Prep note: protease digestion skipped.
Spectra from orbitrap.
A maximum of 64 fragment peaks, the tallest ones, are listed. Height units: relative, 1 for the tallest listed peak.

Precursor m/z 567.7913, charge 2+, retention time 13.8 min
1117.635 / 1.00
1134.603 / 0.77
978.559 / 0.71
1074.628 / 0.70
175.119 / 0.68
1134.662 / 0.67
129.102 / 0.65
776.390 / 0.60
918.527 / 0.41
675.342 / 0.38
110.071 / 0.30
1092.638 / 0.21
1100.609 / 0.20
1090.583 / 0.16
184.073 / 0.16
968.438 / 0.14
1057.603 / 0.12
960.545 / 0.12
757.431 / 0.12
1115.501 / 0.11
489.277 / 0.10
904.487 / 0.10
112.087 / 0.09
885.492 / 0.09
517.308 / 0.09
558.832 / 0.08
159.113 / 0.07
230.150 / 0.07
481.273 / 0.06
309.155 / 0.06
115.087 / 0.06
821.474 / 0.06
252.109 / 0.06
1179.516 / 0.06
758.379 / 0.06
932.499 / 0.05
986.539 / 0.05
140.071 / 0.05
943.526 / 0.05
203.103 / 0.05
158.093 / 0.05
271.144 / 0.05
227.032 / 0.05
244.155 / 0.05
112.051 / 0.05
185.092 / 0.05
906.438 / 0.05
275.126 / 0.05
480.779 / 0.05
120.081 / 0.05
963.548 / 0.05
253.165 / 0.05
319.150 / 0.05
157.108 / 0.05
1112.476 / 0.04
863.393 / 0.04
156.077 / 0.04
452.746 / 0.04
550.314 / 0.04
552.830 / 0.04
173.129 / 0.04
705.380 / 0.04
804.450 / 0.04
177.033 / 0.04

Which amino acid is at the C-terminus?
Arginine, written R.

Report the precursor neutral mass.
1133.568 Da = 2 × (m/z − 1.00728).

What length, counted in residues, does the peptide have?
10 residues long.

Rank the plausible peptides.
ETKTGELNSR (prob. 0.99)

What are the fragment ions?
immonium R-NH3 112.087 | y1-H2O 157.108 | y1-NH3 158.093 | y1 175.119 | a2 203.103 | y8²⁺ 452.746 | y4 489.277 | y6 675.342 | y7-H2O 758.379 | y7 776.390 | y8 904.487

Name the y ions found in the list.
y1, y4, y6, y7 and y8.

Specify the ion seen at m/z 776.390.
The m/z 776.390 peak is y7, meaning the last 7 residues (TGELNSR), charge 1+.

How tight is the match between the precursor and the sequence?
The m/z should be 567.7911 in theory, so the error is +0.3 ppm.